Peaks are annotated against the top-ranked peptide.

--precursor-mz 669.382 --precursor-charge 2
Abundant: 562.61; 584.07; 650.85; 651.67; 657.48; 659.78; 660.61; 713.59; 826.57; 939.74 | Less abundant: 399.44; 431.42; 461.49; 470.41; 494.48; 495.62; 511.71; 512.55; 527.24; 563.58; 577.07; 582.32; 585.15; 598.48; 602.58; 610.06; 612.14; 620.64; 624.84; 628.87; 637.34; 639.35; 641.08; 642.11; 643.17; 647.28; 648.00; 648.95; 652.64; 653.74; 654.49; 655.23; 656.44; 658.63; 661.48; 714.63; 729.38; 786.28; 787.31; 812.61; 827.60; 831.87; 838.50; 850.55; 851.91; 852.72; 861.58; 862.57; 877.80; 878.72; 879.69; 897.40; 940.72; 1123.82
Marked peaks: y4+ 461.49, y5+ +H 598.48, y6+ +D 713.59, y7+ +L 826.57, y8+ +L 939.74, y8++ 470.41, y10+ +AL 1123.82, y10++ 562.61, b4+ 399.44, b5+ +L 512.55, b5-H2O+ 494.48, precursor-H2O++ 660.61, y6+ 13C 714.63, y7+ 13C 827.60, y8+ 13C 940.72
Suggested sequence: TIALLLDHAQSR (0.99)
PTMs: none
Theoretical neutral mass: 1336.7463 Da
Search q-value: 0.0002
Observed mass: 1336.749 Da
Order taken from the database: T1-I2, A3-L4, A9-R12

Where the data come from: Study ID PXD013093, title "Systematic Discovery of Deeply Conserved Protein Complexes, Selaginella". This one is from Selaginella moellendorffii. Sample conditions: run type: fraction series; material: green tissue; extract: native protein extract, size exclusion chromatography; fraction: SEC fraction 20. The protease used was trypsin. Acquisition was done on Orbitrap Fusion Lumos. Fragment masses are of low resolution, good to about 0.5 m/z.